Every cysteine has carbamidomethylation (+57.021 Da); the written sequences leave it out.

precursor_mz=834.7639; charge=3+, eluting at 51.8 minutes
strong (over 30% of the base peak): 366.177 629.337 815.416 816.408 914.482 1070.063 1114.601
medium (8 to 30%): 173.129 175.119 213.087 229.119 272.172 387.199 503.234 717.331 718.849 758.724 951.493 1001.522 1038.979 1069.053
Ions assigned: y6 815.42, y9 1114.60, y7 914.48, b7 816.41, b3 366.18, y5 629.34, y19(3+) 758.72, y1 175.12, y18(2+) 1069.05, b6 717.33, y3 387.20, b4 503.23, internal-PD 213.09, b2 229.12
Potential peptides:
  DLHHVDVDKTEVSLVWNKPDR | 99%
Modifications: none; Monoisotopic mass: 2501.2663 Da; Precursor error: +1.4 ppm; From protein: Titin (Ttn, A2ASS6); Neutral mass: 2501.270 Da; Order not fixed by the main ion series: D1-L2, V5-D6, D8-V12, S13-L14, N17-K18, P19-D20

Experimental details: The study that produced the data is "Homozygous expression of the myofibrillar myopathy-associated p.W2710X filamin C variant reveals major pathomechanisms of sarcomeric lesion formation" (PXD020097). Sample species: Mus musculus. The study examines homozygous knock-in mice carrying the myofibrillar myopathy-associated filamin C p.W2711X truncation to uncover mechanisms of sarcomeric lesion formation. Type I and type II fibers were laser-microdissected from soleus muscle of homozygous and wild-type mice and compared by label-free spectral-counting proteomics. Sample details: material: soleus muscle fiber sarcoplasm, laser-microdissected; extract: tryptic digest. Proteolysis: trypsin. Data were collected on Q Exactive.